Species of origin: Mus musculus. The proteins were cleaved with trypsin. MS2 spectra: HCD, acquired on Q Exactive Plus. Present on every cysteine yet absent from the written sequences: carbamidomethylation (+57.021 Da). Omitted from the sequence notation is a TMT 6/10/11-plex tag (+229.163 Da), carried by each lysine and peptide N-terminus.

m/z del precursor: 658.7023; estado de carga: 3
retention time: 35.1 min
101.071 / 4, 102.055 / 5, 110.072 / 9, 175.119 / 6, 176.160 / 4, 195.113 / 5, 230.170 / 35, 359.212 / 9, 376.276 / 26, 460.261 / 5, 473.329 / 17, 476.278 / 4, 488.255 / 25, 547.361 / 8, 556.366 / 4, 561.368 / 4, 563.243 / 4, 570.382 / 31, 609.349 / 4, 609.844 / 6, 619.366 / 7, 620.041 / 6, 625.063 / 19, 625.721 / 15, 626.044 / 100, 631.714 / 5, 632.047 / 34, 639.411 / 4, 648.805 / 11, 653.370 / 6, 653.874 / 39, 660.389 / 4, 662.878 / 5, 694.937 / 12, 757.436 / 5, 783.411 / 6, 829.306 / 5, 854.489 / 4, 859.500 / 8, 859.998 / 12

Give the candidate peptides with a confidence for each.
#1 EEPPTPKS(ph)PPK	99%

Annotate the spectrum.
y(1) +K	376.276
y(2) +P	473.329
y(3) +P	570.382
b(1) +E	359.212
b(2) +E	488.255
b(5) +PPT	783.411
b(7)^2 +PK	619.366
y(4)-H3PO4	639.411
y(6)-H3PO4^2	547.361
y(9)-H3PO4^2	694.937
b(8)-H3PO4^2	653.874
a(2)	460.261
precursor-H3PO4^3	626.044
internal-PP	195.113
internal-TPK	556.366
E immonium	102.055
whole tag	230.170